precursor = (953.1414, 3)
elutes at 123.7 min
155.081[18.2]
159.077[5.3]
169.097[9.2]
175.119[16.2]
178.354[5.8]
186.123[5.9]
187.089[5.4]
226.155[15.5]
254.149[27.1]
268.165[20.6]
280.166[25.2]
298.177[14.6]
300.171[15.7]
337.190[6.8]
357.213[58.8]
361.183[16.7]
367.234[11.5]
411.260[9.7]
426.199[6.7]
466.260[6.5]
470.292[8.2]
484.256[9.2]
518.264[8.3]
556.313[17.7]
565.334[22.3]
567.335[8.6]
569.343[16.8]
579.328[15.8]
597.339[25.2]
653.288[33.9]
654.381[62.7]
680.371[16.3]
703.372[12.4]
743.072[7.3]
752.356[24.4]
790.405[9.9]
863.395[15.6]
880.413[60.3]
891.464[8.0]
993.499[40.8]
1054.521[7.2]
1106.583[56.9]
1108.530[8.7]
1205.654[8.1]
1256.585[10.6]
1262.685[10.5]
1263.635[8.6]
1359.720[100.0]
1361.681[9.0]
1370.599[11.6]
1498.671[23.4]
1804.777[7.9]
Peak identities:
m/z 155.081: internal-PG
m/z 175.119: y1
m/z 186.123: b1
m/z 254.149: internal-PGV
m/z 361.183: y3
m/z 367.234: internal-PGVL
m/z 426.199: b3-NH3
m/z 518.264: internal-EQIF
m/z 556.313: b4
m/z 653.288: y5
m/z 680.371: y12 2+
m/z 703.372: b5
m/z 752.356: y6
m/z 790.405: b6
m/z 863.395: y7-NH3
m/z 880.413: y7
m/z 891.464: b7
m/z 993.499: y8
m/z 1054.521: b8
m/z 1106.583: y9
m/z 1205.654: y10
m/z 1256.585: b10
m/z 1262.685: y11
m/z 1263.635: y22-NH3 2+
m/z 1359.720: y12
m/z 1370.599: b11
m/z 1498.671: b12
Best candidate: (cam)-KEQIFSTYSDNQPGVLIQVYEGER 0.80; alternatively K(cam)EQIFSTYSDNQPGVLIQVYEGER 0.05
The site of the modification is ambiguous.

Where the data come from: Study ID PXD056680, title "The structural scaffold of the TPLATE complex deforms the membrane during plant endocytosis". Source organism: Arabidopsis thaliana. Enzymatic digestion was performed using trypsin.